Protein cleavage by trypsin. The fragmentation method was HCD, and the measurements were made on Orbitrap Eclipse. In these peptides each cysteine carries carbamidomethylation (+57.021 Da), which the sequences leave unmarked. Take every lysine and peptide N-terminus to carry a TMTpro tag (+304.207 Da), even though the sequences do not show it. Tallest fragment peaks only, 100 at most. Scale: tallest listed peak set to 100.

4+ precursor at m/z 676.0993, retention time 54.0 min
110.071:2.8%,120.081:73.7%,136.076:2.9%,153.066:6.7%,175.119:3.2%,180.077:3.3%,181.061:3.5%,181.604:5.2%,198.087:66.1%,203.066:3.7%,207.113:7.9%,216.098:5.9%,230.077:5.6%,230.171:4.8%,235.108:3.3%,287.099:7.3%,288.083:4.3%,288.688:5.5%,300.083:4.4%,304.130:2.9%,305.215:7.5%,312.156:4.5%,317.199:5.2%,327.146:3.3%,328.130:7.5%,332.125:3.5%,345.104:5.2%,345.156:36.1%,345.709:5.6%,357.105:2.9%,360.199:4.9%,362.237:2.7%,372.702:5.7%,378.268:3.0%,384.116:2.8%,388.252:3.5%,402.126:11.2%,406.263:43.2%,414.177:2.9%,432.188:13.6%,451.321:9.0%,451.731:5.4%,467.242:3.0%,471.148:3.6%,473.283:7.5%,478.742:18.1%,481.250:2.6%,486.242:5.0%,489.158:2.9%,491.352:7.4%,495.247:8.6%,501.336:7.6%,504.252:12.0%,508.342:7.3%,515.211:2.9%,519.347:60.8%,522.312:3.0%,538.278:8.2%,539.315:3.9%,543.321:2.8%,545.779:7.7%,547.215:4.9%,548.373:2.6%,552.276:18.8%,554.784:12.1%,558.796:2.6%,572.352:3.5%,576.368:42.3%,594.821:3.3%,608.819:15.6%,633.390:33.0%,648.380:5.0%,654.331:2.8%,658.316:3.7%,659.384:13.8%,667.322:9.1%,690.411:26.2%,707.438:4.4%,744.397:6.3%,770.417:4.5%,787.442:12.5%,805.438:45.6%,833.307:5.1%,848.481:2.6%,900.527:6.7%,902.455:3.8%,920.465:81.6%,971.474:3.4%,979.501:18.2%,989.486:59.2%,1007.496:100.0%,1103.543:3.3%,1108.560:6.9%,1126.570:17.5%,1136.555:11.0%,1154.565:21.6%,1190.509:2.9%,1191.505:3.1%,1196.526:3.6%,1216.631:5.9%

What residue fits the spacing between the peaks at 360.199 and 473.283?
With a residue mass of 113.084, leucine or isoleucine (L/I) matches the gap of 113.084.

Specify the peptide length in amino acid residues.
21 amino acid residues.

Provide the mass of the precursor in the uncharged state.
The calculation (m/z − 1.00728) × 4 returns 2700.368 Da.

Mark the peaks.
175.119 [y1 +R]; 360.199 [y3 +GQ]; 473.283 [y4 +L]; 572.352 [y5 +V]; 659.384 [y6 +S]; 787.442 [y7 +Q]; 900.527 [y8 +L]; 979.501 [y17++]; 406.263 [b1 +T]; 543.321 [b2 +H]; 744.397 [b4 +SN]; 372.702 [b4++]; 478.742 [b6++ +PD]; 1103.543 [b7 +F]; 552.276 [b7++]; 1216.631 [b8 +L]; 608.819 [b8++]; 770.417 [y7-NH3]; 378.268 [a1]; 312.156 [int PVD]; 110.071 [Imm-H]; 120.081 [Imm-F]; 305.215 [cleaved tag]

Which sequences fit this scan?
  THSNPDFLPVDNCLQSVLGQR [99%]

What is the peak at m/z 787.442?
The identity of the m/z 787.442 peak is y7: the last 7 residues (QSVLGQR), charge 1+.